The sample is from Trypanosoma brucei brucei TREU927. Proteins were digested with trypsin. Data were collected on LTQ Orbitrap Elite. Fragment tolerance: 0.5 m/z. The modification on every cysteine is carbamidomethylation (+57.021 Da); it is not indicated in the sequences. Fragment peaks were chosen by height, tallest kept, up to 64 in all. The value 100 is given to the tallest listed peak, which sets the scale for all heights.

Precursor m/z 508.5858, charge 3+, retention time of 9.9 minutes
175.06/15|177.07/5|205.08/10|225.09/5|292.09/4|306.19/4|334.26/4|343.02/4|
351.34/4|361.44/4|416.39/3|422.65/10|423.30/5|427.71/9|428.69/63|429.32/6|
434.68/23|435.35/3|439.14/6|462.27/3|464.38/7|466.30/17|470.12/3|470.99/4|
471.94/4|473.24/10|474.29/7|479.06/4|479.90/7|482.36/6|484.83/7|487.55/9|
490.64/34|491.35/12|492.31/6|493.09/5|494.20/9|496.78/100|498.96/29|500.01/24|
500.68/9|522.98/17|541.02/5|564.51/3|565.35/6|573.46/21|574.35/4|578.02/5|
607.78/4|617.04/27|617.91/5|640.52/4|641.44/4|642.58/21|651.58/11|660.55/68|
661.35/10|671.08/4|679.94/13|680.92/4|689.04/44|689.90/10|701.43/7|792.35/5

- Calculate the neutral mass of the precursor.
  1522.736 Da, the result of (m/z minus 1.00728) times 3.

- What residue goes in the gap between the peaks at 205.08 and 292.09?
  The peaks are 87.01 apart, matching serine (S) with residue mass 87.03.

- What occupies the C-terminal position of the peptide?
  Arginine, symbol R.

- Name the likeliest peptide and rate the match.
  FGSSTITQHTTTSR
Estimated confidence: 0.99
Next best: none close

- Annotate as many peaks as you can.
  175.06 -> y1, 177.07 -> a2, 205.08 -> b2, 292.09 -> b3, 464.38 -> y4, 466.30 -> y8++, 522.98 -> y9++, 573.46 -> y10++, 617.04 -> y11++, 660.55 -> y12++, 679.94 -> y13-H2O++, 689.04 -> y13++

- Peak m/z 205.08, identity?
  m/z 205.08 = b2; the first 2 residues (FG), charge 1+.

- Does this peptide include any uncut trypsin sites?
  There are none.

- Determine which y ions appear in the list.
  y1, y4, y8, y9, y10, y11, y12 and y13.

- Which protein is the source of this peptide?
  Uncharacterized protein (Tb07.13M20.300, Q57YB5), residues 458 to 471.